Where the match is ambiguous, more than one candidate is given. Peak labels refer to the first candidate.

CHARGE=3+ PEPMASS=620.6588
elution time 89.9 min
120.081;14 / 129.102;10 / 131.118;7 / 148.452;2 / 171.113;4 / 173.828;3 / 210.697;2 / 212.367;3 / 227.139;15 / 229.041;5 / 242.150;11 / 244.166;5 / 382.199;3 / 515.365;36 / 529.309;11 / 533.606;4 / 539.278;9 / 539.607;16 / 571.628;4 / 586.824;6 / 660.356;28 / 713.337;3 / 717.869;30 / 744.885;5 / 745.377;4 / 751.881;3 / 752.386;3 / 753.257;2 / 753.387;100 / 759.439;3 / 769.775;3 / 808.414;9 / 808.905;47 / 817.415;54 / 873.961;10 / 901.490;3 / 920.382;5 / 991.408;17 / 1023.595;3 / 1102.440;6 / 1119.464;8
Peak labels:
m/z 515.365: y4+
m/z 759.439: y6+ +ED
m/z 529.309: y9++ +RAA
m/z 586.824: y10++ +D
m/z 660.356: y11++ +F
m/z 717.869: y12++ +D
m/z 753.387: y13++ +A
m/z 817.415: y14++ +Q
m/z 873.961: y15++ +L
m/z 227.139: b2+ +[+42.0106]-AL
m/z 808.414: y14-H2O++
m/z 808.905: y14-NH3++
m/z 242.150: int(LQ)
m/z 120.081: immonium F
Possible peptides:
1. [+42.0106]-ALQADFDRAAEDVRKL, 99%
PTMs: acetylation on the N-terminus
Theoretical neutral mass: 1858.9537 Da
Precursor mass error: +0.5 ppm
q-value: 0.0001
Organism: Homo sapiens
Order not shown by the fragments: R8-A10, E11-D12, V13-L16

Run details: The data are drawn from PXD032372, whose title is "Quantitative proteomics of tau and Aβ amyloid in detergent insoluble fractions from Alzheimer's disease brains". Origin (species): Homo sapiens. Proteins were subjected to digestion with Lys-N. MS2 spectra: HCD, acquired on Orbitrap Eclipse.